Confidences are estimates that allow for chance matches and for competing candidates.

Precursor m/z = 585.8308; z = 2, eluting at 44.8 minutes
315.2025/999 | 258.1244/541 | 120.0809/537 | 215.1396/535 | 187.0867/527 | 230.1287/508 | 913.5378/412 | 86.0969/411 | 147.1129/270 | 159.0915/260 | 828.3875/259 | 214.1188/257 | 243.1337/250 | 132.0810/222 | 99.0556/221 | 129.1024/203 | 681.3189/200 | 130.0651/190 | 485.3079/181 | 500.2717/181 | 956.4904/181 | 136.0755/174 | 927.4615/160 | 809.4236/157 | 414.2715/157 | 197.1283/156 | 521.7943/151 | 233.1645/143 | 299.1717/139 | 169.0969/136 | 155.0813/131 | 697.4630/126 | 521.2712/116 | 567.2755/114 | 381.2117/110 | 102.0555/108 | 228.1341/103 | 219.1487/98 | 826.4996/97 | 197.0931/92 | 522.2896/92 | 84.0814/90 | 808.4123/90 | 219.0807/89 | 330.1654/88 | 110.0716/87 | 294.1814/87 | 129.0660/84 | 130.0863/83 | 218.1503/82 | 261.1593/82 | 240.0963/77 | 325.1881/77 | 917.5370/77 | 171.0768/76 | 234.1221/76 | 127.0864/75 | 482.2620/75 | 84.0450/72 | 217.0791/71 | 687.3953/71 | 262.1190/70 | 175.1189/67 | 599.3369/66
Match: AWSELVAVPAK
How sure: 99%
Mods: none
Calculated monoisotopic mass: 1169.6445 Da
Mass error: +2.2 ppm
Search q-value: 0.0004
Source protein: Enoyl reductase (ER) domain-containing protein (PSYICH_LOCUS2328, A0A9P0CLS0)
Protein positions: 142-152
Neutral mass: 1169.647 Da
Stretches of unproven order: A1-W2, L5-V6
Assignments:
- 147.11: y1
- 218.15: y2
- 315.20: y3
- 414.27: y4
- 485.31: y5
- 697.46: y7
- 826.50: y8
- 913.54: y9
- 258.12: b2
- 129.10: y1-18
- 130.09: y1-17
- 230.13: a2
- 330.17: int(SEL)
- 84.05: Imm-E-18
- 84.08: Imm-K-17
- 86.10: Imm-L/I
- 102.06: Imm-E
- 159.09: Imm-W

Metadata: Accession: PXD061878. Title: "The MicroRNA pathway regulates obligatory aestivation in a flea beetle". Species: Psylliodes chrysocephalus. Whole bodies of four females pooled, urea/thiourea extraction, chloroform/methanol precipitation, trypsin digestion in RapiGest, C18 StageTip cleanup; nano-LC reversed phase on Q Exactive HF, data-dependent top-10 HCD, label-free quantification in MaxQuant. The sample: material: whole body, adult females (pool of 4). Enzymatic digestion was performed using trypsin. Dissociation method: HCD.